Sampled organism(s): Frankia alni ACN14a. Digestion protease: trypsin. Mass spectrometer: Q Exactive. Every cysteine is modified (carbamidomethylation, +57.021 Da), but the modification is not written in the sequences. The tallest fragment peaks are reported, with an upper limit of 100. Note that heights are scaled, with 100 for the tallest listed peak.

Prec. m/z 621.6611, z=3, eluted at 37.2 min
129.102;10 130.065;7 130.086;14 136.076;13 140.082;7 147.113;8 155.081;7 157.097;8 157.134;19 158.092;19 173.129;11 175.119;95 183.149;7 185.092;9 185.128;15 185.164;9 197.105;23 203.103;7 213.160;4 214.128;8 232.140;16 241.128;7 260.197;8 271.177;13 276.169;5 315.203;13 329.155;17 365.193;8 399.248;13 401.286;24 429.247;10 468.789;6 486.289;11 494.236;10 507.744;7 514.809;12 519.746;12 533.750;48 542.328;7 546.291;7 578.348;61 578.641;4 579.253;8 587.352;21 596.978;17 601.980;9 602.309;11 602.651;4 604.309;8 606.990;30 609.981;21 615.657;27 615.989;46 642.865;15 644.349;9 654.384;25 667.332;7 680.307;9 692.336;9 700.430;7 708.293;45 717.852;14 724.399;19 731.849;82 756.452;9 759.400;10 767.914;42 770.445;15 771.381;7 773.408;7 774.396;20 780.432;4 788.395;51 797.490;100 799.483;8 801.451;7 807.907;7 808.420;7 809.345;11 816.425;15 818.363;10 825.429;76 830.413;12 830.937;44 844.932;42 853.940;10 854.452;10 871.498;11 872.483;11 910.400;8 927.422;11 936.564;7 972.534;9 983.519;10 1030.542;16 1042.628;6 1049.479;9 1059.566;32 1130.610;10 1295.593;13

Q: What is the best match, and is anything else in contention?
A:
#1 GRDSYETTRPLGELLR (confidence 0.99)

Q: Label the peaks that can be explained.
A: 175.119 = y(1), 401.286 = y(3), 587.352 = y(5), 700.430 = y(6), 797.490 = y(7), 399.248 = y(7)++, 578.348 = y(10)++, 642.865 = y(11)++, 724.399 = y(12)++, 767.914 = y(13)++, 825.429 = y(14)++, 602.651 = y(15)+++, 214.128 = b(2), 329.155 = b(3), 579.253 = b(5), 708.293 = b(6), 809.345 = b(7), 910.400 = b(8), 533.750 = b(9)++, 667.332 = b(12)++, 731.849 = b(13)++, 788.395 = b(14)++, 844.932 = b(15)++, 158.092 = y(1)-NH3, 271.177 = y(2)-NH3, 936.564 = y(8)-NH3, 468.789 = y(8)-NH3++, 759.400 = y(13)-NH3++, 816.425 = y(14)-H2O++, 197.105 = b(2)-NH3, 1049.479 = b(9)-NH3, 615.657 = parent-H2O+++, 615.989 = parent-NH3+++, 185.092 = internal TT-H2O, 203.103 = internal TT, 136.076 = Y immonium